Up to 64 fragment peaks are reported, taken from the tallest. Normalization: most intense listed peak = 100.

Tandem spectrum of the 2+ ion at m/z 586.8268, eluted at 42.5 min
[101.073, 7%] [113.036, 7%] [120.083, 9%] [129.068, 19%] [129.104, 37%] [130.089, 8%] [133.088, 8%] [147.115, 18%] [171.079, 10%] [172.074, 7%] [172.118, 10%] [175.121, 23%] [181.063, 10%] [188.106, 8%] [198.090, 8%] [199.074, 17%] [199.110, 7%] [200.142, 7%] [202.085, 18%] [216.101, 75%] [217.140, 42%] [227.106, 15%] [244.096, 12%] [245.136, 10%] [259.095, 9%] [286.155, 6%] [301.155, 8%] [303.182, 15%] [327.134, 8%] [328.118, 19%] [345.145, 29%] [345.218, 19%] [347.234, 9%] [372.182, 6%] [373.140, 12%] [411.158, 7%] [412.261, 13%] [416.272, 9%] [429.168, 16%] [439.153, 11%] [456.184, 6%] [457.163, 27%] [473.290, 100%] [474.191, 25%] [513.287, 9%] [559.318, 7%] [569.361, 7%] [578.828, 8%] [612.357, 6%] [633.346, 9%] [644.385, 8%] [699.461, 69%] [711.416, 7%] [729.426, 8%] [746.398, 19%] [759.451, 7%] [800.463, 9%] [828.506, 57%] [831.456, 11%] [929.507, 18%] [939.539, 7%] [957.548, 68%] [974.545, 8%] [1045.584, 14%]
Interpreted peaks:
y1	175.12
y2	303.18
y3	416.27
y4	473.29
y6	699.46
y7	828.51
y8	957.55
b2	216.10
b3	345.15
b4	474.19
y2-17	286.16
y8-18	939.54
b2-18	198.09
b2-17	199.07
b3-18	327.13
b3-17	328.12
b4-18	456.18
b4-17	457.16
a2	188.11
NE internal	244.10
EE internal	259.10
EEI internal	372.18
NEE internal	373.14
LGLQ internal	412.26
immonium Q	101.07
ID: TNEEILGLQR, 99%
PTMs: none; Precursor error: +16.5 ppm; Share of listed intensity explained: 58%; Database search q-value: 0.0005; Order not fixed by the main ion series: T1-N2

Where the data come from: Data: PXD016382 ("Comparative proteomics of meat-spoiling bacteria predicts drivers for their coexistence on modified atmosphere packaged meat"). Protease for the digest: trypsin. Instrument and fragmentation method: Q Exactive HF-X, HCD.